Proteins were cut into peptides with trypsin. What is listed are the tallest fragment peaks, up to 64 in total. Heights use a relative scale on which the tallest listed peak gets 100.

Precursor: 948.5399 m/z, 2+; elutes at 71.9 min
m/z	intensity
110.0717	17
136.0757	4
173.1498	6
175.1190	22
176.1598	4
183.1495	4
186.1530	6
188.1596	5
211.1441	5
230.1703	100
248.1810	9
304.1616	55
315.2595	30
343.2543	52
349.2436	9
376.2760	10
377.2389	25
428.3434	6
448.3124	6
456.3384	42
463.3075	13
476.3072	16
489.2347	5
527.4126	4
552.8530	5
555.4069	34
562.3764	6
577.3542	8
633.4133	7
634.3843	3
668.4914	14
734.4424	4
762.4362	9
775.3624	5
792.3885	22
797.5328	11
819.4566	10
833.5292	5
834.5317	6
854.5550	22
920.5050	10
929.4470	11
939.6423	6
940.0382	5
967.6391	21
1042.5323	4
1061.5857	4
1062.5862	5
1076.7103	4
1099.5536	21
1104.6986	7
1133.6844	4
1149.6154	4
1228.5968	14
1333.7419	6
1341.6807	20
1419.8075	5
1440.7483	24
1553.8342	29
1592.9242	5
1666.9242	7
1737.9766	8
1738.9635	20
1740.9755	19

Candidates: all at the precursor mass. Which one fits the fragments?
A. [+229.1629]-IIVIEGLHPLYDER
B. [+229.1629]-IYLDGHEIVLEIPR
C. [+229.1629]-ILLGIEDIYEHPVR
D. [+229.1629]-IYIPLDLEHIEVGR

Answer: A, [+229.1629]-IIVIEGLHPLYDER.

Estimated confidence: 0.99
Identified fragments: y1 175.1190 | y2 304.1616 | y6 792.3885 | y7 929.4470 | y8 1042.5323 | y9 1099.5536 | y10 1228.5968 | y11 1341.6807 | y12 1440.7483 | y13 1553.8342 | b1 343.2543 | b2 456.3384 | b3 555.4069 | b4 668.4914 | b5 797.5328 | b6 854.5550 | b7 967.6391 | b8 1104.6986 | b8^2+ 552.8530 | b12 1592.9242 | y6-NH3 775.3624 | a1 315.2595 | a2 428.3434 | a3 527.4126 | a7 939.6423 | a8 1076.7103 | precursor-NH3^2+ 940.0382 | int PL-CO 183.1495 | int PL 211.1441 | int PLYD 489.2347 | imm H 110.0717 | imm Y 136.0757 | whole tag 230.1703
Probably mixed in: [+229.1629]-FVTGQGEISLAVSK[+229.1629] [z=2] - y1 376.2760 | y2 463.3075 | b2 476.3072 | y3 562.3764 | b3 577.3542 | y4 633.4133 | b5 762.4362 | b6 819.4566 | y6 833.5292 | b8 1061.5857